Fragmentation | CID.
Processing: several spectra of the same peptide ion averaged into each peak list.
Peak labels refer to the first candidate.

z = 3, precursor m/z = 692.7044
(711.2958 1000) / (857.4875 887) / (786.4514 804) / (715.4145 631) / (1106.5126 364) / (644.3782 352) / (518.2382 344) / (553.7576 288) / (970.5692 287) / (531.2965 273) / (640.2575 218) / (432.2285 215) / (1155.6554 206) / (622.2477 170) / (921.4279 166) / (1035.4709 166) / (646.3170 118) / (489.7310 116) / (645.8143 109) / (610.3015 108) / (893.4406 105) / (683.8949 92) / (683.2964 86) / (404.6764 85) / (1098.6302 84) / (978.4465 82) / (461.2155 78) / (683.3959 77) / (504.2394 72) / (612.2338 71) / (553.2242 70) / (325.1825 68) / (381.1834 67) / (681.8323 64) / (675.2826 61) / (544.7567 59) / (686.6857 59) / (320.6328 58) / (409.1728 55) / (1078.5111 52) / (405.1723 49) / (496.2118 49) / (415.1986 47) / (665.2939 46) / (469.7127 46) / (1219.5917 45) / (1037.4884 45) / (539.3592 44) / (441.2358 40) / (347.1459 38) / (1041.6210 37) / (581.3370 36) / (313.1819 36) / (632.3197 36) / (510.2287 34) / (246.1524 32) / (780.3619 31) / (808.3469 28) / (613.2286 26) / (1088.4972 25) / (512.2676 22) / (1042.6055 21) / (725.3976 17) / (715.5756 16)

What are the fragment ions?
246.1524 y2+ | 432.2285 y3+ | 531.2965 y4+ | 644.3782 y5+ | 715.4145 y6+ | 786.4514 y7+ | 857.4875 y8+ | 970.5692 y9+ | 1098.6302 y11+ | 1155.6554 y12+ | 683.3959 y14++ | 409.1728 b4+ | 496.2118 b5+ | 553.2242 b6+ | 640.2575 b7+ | 320.6328 b7++ | 711.2958 b8+ | 808.3469 b9+ | 404.6764 b9++ | 921.4279 b10+ | 461.2155 b10++ | 978.4465 b11+ | 489.7310 b11++ | 1035.4709 b12+ | 518.2382 b12++ | 1106.5126 b13+ | 553.7576 b13++ | 1219.5917 b14+ | 610.3015 b14++ | 645.8143 b15++ | 415.1986 y3-NH3+ | 622.2477 b7-H2O+ | 347.1459 b8-H2O++ | 1088.4972 b13-H2O+ | 544.7567 b13-H2O++ | 381.1834 a4+ | 683.2964 a8+ | 780.3619 a9+ | 893.4406 a10+ | 1078.5111 a13+ | 686.6857 precursor-H2O+++ | 313.1819 internal GALA | 325.1825 internal PLGG | 405.1723 b9++ isotope | 646.3170 b15++ isotope | 683.8949 y14++ isotope

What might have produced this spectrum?
HGDVSGSAPLGGALAAALVWAR
Posterior probability: 99%

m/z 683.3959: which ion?
The signal at m/z 683.3959 is annotated y14++: the last 14 residues (PLGGALAAALVWAR), charge 2+.

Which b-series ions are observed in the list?
b4, b5, b6, b7, b8, b9, b10, b11, b12, b13, b14 and b15.